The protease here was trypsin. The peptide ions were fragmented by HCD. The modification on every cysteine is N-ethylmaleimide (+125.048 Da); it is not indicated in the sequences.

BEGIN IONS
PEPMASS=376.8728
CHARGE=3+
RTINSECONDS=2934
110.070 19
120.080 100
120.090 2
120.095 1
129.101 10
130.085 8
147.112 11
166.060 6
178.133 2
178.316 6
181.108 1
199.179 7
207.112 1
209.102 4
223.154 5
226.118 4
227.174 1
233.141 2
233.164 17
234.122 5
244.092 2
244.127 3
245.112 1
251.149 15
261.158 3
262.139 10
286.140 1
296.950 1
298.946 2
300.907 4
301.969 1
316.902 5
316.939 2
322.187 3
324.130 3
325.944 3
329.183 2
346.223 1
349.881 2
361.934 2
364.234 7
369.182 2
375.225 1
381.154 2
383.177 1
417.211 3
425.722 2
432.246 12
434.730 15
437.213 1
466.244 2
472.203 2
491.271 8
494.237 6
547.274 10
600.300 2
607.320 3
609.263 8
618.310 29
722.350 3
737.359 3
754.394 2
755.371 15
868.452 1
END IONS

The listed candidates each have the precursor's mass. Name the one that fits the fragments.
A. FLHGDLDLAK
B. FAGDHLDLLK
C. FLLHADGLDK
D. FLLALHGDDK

Choice C (FLLHADGLDK).

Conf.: confident, 99%
Fragment ions:
mz,ion
147.112,y1
262.139,y2
375.225,y3
432.246,y4
547.274,y5
618.310,y6
755.371,y7
868.452,y8
434.730,y8(2+)
491.271,y9(2+)
261.158,b2
754.394,b7
129.101,y1-18
130.085,y1-17
244.127,y2-18
245.112,y2-17
600.300,y6-18
737.359,y7-18
369.182,y7-18(2+)
425.722,y8-18(2+)
233.164,a2
181.108,int HA-28
199.179,int LL-28
209.102,int HA
223.154,int LH-28
227.174,int LL
244.092,int ADG
251.149,int LH
286.140,int DGL
322.187,int LHA
324.130,int HAD
364.234,int LLH
381.154,int HADG
437.213,int LHAD
110.070,immonium H
120.080,immonium F